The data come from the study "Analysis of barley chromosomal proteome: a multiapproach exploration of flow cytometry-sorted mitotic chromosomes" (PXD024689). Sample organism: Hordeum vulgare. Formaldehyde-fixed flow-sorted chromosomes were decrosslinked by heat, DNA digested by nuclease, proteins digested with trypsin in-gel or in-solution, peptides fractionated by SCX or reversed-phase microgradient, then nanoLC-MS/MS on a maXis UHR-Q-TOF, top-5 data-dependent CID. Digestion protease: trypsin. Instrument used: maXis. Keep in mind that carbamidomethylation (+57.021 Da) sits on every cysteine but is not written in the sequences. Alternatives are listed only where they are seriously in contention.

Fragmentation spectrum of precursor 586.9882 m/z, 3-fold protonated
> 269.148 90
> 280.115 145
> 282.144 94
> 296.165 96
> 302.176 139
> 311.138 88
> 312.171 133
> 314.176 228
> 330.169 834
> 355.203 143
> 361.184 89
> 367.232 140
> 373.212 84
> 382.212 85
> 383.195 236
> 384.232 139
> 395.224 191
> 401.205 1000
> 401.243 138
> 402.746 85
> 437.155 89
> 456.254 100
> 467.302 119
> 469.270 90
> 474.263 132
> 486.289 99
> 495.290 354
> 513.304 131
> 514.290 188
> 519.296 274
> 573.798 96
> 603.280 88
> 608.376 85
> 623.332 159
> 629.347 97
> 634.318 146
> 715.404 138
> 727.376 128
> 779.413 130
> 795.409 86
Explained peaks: y5 519.30; y6 634.32; y10++ 573.80; y11++ 623.33; y13++ 715.40; b3 330.17; b4 401.21; b5 514.29; b4-H2O 383.20; a3 302.18; a4 373.21; internal LEA-H2O 296.17; internal LEA 314.18
Peptide candidates:
#1 SLEAIVEQVRDGSTVR, strong
Modified residues: none | Calculated mass: 1757.9272 Da | Precursor mass error: +8.9 ppm | Intensity explained: 52% | Backbone bonds with an ion: 6 of 15 | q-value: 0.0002 | Species: Hordeum vulgare | Order taken from the database: S1-E3, E7-R10, G12-R16